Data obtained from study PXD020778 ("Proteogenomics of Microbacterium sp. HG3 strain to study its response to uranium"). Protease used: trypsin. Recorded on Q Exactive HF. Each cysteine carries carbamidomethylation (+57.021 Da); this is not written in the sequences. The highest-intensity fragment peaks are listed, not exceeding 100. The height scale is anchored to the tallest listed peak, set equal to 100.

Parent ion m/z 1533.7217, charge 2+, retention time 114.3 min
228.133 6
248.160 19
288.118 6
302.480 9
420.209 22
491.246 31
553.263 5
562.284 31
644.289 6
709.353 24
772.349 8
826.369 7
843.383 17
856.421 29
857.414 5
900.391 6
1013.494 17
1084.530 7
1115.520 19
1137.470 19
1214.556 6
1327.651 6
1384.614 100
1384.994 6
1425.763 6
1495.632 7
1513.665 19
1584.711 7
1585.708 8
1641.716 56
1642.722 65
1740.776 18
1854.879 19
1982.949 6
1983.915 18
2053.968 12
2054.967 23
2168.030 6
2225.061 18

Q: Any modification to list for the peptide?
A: No, none to report.

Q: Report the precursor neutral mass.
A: (m/z − 1.00728) × 2 = 3065.429 Da.

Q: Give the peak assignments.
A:
  228.133 b2
  248.160 y2
  288.118 internal SEA
  420.209 y4
  491.246 y5
  562.284 y6
  644.289 b6
  709.353 y7
  772.349 b7
  826.369 b8-17
  843.383 b8
  856.421 y8
  1013.494 b10
  1084.530 b11
  1115.520 y10
  1384.614 y13
  1495.632 y14-18
  1513.665 y14
  1584.711 y15
  1585.708 y15 isotope
  1641.716 y16
  1642.722 y16 isotope
  1740.776 y17
  2053.968 y20
  2054.967 y20 isotope

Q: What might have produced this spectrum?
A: NLSEAEQAGLAELVGAEPGDCVFFAAGDTK
How sure: 99%
Next best: none found

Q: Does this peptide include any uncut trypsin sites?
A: None were missed.